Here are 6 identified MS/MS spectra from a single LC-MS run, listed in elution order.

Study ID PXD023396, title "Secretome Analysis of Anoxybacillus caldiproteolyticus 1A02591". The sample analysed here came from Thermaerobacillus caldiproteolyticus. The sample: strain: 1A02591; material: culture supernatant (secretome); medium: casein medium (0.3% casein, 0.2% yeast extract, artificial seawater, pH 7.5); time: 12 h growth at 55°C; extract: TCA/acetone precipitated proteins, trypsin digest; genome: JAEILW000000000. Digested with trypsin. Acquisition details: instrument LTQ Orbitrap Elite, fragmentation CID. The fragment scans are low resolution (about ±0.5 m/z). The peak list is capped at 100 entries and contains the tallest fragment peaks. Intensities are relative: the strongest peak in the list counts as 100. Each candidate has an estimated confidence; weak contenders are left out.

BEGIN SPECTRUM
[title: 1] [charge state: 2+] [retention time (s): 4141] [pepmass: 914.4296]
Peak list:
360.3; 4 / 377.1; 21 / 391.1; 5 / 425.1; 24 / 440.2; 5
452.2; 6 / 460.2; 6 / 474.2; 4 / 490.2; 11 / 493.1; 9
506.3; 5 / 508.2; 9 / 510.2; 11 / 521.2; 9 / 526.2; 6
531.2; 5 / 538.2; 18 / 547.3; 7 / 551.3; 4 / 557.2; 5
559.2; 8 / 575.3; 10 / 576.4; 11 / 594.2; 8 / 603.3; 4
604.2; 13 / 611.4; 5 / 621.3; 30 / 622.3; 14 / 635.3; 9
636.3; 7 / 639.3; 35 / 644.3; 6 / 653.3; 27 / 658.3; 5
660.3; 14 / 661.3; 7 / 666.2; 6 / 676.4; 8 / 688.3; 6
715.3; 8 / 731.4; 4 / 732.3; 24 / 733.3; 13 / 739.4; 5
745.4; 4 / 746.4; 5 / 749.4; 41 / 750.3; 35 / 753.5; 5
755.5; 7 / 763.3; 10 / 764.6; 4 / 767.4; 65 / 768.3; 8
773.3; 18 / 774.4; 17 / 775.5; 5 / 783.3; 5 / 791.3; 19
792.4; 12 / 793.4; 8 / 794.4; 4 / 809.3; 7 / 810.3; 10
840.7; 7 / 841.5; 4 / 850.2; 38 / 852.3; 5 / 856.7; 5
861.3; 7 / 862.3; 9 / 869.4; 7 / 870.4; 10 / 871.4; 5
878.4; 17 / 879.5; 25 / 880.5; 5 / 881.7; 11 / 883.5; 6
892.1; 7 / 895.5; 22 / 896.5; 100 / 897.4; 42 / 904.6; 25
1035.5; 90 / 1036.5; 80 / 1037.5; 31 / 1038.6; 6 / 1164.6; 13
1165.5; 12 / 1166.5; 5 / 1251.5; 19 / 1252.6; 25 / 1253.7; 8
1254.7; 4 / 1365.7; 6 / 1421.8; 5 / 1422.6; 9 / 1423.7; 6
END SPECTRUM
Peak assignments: a4 at 377.1; y4 at 452.2; a6 at 547.3; y5 at 551.3; b6-H2O at 557.2; b6 at 575.3; b7-H2O at 644.3; y6 at 666.2; y7 at 753.5; a8 at 763.3; b8-H2O at 773.3; b8 at 791.3; b8 isotope at 792.4; y8 at 810.3; b9-H2O at 870.4; b9-H2O isotope at 871.4; precursor-H2O 2+ at 904.6; y11 at 1035.5; y12 at 1164.6; y12 isotope at 1165.5; y13 at 1251.5; y15 at 1421.8
Possible peptides:
* LGAYGLSEPGAGSDVSSMK as its M+2 isotope, 0.90
Calculated monoisotopic mass: 1824.8564 Da
Precursor neutral mass: 1826.845 Da (M+2 peak)

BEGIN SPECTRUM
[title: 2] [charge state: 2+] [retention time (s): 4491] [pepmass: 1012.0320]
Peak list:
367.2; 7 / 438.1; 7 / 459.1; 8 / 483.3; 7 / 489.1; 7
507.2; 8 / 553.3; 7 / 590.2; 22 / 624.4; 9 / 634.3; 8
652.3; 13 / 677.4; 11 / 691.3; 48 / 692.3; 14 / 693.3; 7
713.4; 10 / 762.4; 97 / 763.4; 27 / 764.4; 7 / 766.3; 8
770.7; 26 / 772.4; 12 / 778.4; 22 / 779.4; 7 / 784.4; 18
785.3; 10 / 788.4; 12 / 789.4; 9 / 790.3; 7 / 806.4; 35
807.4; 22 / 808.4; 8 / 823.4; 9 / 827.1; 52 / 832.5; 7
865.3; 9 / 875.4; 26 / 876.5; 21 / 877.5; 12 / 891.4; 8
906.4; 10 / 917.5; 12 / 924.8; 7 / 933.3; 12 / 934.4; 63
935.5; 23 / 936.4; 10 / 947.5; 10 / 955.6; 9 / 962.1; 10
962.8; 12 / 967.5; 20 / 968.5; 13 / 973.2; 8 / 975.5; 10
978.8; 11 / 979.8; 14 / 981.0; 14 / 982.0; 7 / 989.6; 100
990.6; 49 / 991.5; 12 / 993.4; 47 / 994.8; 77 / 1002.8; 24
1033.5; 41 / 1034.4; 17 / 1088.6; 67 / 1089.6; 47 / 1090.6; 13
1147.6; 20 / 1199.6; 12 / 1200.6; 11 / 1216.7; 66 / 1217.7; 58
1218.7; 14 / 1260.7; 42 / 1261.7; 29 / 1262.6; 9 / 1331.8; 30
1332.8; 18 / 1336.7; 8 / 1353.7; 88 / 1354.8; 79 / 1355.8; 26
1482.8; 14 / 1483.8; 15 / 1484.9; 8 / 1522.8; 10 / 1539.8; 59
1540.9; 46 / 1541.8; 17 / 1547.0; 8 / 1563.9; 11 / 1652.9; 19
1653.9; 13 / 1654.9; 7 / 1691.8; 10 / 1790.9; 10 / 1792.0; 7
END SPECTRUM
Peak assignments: y4 at 459.1; b5 at 483.3; y5 at 590.2; b7-NH3 at 652.3; y12 2+ at 677.4; y6 at 691.3; y6 isotope at 692.3; y7 at 762.4; y7 isotope at 763.4; a8 at 778.4; b8-H2O at 788.4; b8 at 806.4; b8 isotope at 807.4; y15 2+ at 827.1; y8 at 875.4; b9-NH3 at 917.5; b9 at 934.4; b9 isotope at 935.5; y18 2+ at 962.1; y9 at 989.6; y9 isotope at 990.6; precursor-H2O 2+ at 1002.8; b10 at 1033.5; b10 isotope at 1034.4; y10 at 1088.6; y10 isotope at 1089.6; b11 at 1147.6; y11-NH3 at 1199.6; y11-NH3 isotope at 1200.6; y11 at 1216.7; y11 isotope at 1217.7; b12 at 1260.7; b12 isotope at 1261.7; b13 at 1331.8; b13 isotope at 1332.8; y12-NH3 at 1336.7; y12 at 1353.7; y12 isotope at 1354.8; y13 at 1482.8; y13 isotope at 1483.8; y14 at 1539.8; y14 isotope at 1540.9; b15 at 1563.9; y15 at 1652.9; y15 isotope at 1653.9; b16 at 1691.8; b17 at 1790.9; b17 isotope at 1792.0
Possible peptides:
* VGNVLGEHQVNIATMQVGR as its M+1 isotope, 0.99
Calculated monoisotopic mass: 2021.0476 Da
Precursor neutral mass: 2022.049 Da (M+1 peak)

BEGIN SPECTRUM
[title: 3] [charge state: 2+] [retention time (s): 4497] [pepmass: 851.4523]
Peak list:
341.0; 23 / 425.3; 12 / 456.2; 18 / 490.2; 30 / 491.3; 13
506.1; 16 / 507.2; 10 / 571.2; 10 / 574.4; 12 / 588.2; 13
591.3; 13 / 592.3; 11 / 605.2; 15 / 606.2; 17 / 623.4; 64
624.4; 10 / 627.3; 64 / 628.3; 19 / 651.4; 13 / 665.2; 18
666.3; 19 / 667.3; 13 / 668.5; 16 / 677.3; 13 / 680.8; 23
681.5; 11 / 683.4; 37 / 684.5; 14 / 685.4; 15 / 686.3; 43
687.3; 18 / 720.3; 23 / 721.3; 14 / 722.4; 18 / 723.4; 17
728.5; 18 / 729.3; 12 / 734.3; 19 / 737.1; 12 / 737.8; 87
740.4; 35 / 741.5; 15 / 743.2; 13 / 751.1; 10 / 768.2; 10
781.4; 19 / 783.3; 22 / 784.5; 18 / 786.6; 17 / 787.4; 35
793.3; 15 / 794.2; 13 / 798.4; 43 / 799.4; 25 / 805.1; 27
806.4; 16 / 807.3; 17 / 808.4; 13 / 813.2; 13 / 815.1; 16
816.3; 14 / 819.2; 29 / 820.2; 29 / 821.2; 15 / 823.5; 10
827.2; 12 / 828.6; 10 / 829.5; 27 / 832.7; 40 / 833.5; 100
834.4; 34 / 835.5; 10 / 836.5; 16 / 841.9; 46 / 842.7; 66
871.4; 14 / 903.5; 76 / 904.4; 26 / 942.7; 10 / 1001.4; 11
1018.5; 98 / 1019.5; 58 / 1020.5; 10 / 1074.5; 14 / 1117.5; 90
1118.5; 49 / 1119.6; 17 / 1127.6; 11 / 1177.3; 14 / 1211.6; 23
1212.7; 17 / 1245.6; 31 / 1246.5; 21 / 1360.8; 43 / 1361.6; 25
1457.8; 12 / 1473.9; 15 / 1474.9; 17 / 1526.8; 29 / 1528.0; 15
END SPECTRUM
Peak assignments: b4 at 456.2; y4 at 490.2; y4 isotope at 491.3; y10 2+ at 623.4; y5 at 627.3; y5 isotope at 628.3; b6-NH3 at 666.3; y11 2+ at 680.8; b6 at 683.4; b6 isotope at 684.5; y6-H2O at 722.4; y12 2+ at 737.8; y6 at 740.4; y6 isotope at 741.5; b7-NH3 at 781.4; b7 at 798.4; b7 isotope at 799.4; precursor-H2O 2+ at 841.9; y7 at 903.5; y7 isotope at 904.4; y8 at 1018.5; y8 isotope at 1019.5; b9 at 1074.5; y9 at 1117.5; y9 isotope at 1118.5; b10 at 1211.6; b10 isotope at 1212.7; y10 at 1245.6; y10 isotope at 1246.5; y11 at 1360.8; y11 isotope at 1361.6; b13 at 1526.8
Possible peptides:
* NIIDKVDYIHSLDR as its M+1 isotope, 0.99
Calculated monoisotopic mass: 1699.8893 Da
Precursor neutral mass: 1700.890 Da (M+1 peak)

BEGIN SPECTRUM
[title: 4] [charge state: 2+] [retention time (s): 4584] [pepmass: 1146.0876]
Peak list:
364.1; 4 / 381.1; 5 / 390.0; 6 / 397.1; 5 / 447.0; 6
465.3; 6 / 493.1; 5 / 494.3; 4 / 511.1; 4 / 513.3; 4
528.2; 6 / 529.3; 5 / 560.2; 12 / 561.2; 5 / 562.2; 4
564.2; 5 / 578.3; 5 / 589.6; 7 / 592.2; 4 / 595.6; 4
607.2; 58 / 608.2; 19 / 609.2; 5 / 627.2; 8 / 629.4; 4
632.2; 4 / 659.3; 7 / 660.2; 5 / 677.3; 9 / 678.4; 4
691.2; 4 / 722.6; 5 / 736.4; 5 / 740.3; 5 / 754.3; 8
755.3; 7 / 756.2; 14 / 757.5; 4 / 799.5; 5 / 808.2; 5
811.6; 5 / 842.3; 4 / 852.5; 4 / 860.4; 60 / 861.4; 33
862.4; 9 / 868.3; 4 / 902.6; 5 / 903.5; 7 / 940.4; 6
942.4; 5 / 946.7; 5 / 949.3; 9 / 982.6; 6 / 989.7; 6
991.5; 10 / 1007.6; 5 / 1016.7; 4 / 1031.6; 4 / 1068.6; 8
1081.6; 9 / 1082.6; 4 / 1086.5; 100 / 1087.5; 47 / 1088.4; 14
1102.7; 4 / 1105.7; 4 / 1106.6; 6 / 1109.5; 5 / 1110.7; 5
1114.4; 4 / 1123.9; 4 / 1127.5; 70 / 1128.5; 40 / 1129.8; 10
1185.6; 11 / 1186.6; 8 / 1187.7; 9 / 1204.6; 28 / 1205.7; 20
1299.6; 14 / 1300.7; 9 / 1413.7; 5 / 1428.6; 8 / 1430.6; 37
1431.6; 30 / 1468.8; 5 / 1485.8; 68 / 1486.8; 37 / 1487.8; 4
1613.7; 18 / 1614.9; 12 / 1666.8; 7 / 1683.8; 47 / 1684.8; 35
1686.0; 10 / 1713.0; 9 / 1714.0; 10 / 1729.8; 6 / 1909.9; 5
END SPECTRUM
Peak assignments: y3-NH3 at 364.1; y3 at 381.1; b5-H2O at 560.2; b5 at 578.3; y5 at 607.2; y5 isotope at 608.2; b6-H2O at 659.3; b6 at 677.3; b6 isotope at 678.4; y8 at 860.4; y8 isotope at 861.4; b8 at 862.4; y18 2+ at 949.3; b9 at 991.5; y10-H2O at 1068.6; y10 at 1086.5; y10 isotope at 1087.5; y11 at 1185.6; b11 at 1204.6; b11 isotope at 1205.7; y12 at 1299.6; y12 isotope at 1300.7; b13-NH3 at 1413.7; y13 at 1428.6; b13 at 1430.6; b13 isotope at 1431.6; y14 at 1485.8; y14 isotope at 1486.8; y15 at 1613.7; y15 isotope at 1614.9; b16-NH3 at 1666.8; b16 at 1683.8; b16 isotope at 1684.8; y16 at 1713.0; y16 isotope at 1714.0; b18 at 1909.9
Possible peptides:
* TYEAIVKGENVPEPGVPESFK as its M+1 isotope, 0.99
Calculated monoisotopic mass: 2289.1529 Da
Precursor neutral mass: 2290.161 Da (M+1 peak)

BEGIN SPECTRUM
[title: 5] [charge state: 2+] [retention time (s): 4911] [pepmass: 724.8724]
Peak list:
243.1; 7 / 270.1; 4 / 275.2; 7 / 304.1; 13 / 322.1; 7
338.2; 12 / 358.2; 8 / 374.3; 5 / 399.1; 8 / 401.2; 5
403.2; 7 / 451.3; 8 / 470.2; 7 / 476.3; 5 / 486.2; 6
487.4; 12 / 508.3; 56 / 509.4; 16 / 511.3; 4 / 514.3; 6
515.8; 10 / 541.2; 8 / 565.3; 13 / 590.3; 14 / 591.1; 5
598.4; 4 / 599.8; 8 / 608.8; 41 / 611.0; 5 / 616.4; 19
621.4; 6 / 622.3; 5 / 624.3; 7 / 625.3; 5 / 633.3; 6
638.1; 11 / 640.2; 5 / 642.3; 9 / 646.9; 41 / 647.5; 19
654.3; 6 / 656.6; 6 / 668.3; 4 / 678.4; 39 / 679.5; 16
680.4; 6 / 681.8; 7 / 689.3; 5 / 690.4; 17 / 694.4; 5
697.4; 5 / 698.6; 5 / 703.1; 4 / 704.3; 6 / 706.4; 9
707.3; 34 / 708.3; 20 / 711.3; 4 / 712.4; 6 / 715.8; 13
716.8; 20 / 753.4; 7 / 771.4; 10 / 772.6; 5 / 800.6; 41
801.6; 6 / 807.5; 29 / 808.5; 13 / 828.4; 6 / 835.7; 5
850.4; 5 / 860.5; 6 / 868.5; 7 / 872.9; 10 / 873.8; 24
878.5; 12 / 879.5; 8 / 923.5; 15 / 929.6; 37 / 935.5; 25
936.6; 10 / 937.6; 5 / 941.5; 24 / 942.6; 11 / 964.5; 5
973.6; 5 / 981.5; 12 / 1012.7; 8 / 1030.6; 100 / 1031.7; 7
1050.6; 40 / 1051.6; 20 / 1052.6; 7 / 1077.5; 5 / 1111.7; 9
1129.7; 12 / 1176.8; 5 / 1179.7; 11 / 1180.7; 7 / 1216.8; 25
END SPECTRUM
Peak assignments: y2 at 338.2; b4 at 399.1; y3 at 451.3; a5 at 486.2; y4 at 508.3; y4 isotope at 509.4; b5 at 514.3; y11 2+ at 590.3; y5 at 621.4; b7-H2O at 624.3; b7 at 642.3; y12 2+ at 646.9; y6 at 678.4; y6 isotope at 679.5; precursor-H2O 2+ at 715.8; b8-H2O at 753.4; b8 at 771.4; y7 at 807.5; y7 isotope at 808.5; b9 at 828.4; y8-H2O at 860.5; y8 at 878.5; y8 isotope at 879.5; b10-H2O at 923.5; y9 at 935.5; y9 isotope at 936.6; b10 at 941.5; b10 isotope at 942.6; b11-NH3 at 981.5; y10 at 1050.6; y10 isotope at 1051.6; b12 at 1111.7; y11 at 1179.7; y11 isotope at 1180.7
Possible peptides:
* GVLEN[Deamidated]GAEGIGLYR, 0.99
Calculated monoisotopic mass: 1447.7307 Da
Mass error: -0.3 ppm
Precursor neutral mass: 1447.730 Da

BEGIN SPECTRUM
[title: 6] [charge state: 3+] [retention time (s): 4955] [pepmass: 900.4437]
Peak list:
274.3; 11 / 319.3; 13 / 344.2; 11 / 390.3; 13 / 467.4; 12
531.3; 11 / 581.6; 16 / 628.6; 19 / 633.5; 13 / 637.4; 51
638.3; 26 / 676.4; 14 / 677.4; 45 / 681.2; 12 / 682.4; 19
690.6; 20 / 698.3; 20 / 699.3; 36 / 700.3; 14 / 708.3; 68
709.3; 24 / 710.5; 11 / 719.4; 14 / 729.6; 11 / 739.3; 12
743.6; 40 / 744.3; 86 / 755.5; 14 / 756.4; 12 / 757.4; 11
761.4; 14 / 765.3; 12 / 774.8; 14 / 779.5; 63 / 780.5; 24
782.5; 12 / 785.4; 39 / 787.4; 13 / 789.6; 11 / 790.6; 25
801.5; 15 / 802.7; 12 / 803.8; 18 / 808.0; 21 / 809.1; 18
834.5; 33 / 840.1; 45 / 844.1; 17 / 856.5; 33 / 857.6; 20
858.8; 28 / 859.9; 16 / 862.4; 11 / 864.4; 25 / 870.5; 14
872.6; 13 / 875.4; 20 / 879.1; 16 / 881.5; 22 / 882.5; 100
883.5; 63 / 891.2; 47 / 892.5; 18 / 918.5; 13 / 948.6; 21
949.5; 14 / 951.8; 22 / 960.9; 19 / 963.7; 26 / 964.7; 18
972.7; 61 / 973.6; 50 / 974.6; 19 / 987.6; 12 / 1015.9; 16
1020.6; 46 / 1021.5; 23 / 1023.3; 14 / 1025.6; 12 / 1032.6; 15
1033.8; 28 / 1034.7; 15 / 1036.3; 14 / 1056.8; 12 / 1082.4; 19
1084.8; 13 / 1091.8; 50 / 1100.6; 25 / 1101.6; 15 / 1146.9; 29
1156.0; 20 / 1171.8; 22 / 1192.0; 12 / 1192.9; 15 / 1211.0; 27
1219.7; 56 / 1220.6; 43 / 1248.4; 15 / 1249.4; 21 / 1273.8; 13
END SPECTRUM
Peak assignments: y3 or y6 2+ at 319.3; b3 or y8 2+ at 390.3; y6 at 637.4; y6 isotope at 638.3; y7 at 708.3; y7 isotope at 709.3; y8-H2O at 761.4; y8 at 779.5; y8 isotope at 780.5; y16 2+ at 834.5; b14 2+ at 840.1; y17 2+ at 891.2; y9 at 892.5; b8 at 918.5; y18 2+ at 948.6; y11 at 1020.6; y11 isotope at 1021.5; y20 2+ at 1033.8; y23 2+ at 1219.7; b23 2+ at 1248.4
Possible peptides:
* FIEQDGIDLNKYNQGALAAGNFDGK as its M+1 isotope, 0.99
Calculated monoisotopic mass: 2697.3035 Da
Precursor neutral mass: 2698.309 Da (M+1 peak)